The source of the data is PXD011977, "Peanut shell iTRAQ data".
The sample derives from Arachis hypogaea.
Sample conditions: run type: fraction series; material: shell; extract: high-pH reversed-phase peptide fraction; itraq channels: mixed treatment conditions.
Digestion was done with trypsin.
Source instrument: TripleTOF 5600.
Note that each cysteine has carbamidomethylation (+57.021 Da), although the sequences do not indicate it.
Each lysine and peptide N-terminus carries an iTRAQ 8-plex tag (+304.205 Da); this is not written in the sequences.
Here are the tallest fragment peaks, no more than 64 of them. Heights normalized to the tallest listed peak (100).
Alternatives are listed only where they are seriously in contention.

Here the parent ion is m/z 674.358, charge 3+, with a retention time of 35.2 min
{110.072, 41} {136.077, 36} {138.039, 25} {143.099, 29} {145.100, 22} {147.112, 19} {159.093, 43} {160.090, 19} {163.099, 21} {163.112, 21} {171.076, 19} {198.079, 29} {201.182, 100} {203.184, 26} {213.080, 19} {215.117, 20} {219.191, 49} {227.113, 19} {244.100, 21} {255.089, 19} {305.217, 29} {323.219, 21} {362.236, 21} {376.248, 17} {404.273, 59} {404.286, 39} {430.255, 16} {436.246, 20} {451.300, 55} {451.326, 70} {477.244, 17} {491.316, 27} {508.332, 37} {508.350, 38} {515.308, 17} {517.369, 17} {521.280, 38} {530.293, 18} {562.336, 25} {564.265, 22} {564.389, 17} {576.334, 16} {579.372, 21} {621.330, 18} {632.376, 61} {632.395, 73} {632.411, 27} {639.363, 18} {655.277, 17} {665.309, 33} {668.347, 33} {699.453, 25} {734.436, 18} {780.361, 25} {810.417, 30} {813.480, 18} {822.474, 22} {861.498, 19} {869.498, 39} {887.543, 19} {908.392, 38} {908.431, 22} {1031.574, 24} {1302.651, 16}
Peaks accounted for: b3 632.395, b1 404.286, b6-H2O 869.498, y9 908.392, y7 665.309, y8 780.361, y6 564.265, y3²⁺ 160.090, b2 517.369, y5 477.244
Best candidate: VIDPASILQDTSASGSR [99%]
Chemical formula: C78[13C]7H145N24[15N]O31 | Theoretical neutral mass: 2020.0744 Da | Matched intensity: 18% | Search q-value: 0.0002 | Observed mass: 2020.052 Da